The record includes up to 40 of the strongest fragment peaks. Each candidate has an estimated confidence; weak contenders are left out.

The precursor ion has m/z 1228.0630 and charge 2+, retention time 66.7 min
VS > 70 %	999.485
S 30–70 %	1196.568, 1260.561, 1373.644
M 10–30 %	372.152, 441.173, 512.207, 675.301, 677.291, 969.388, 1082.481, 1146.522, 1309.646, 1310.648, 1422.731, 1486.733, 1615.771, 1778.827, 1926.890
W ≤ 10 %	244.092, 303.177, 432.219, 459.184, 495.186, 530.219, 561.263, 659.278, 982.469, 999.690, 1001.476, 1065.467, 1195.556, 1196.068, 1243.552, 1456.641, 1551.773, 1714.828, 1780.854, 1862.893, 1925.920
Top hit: DQQSAFYEILNM[Oxidation]PNLNEEQR
Confidence: 99%
Modified residues: oxidation on M12
Chemical formula: C104H159N29O38S
Calculated mass: 2454.1122 Da
Mass error: -0.3 ppm
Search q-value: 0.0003
Organism: Staphylococcus aureus
Residues whose order the peaks leave open: D1-Q2, P13-L15, Q19-R20
Ion assignments: 303.177 y2, 432.219 y3, 561.263 y4, 675.301 y5, 999.485 y8, 1146.522 y9, 1260.561 y10, 1373.644 y11, 1486.733 y12, 1615.771 y13, 1778.827 y14, 1925.920 y15, 244.092 b2, 372.152 b3, 459.184 b4, 530.219 b5, 677.291 b6, 969.388 b8, 1082.481 b9, 1195.556 b10, 1456.641 b12, 982.469 y8-NH3, 1196.568 y10-CH4SO, 1309.646 y11-CH4SO, 1422.731 y12-CH4SO, 1551.773 y13-CH4SO, 1714.828 y14-CH4SO, 441.173 b4-H2O, 512.207 b5-H2O, 659.278 b6-H2O, 1196.068 precursor-CH4SO^2+, 1310.648 y11-CH4SO isotope

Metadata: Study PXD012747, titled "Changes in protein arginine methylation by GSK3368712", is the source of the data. The sample comes from Homo sapiens. The digesting enzyme was trypsin. Fragmentation used: HCD.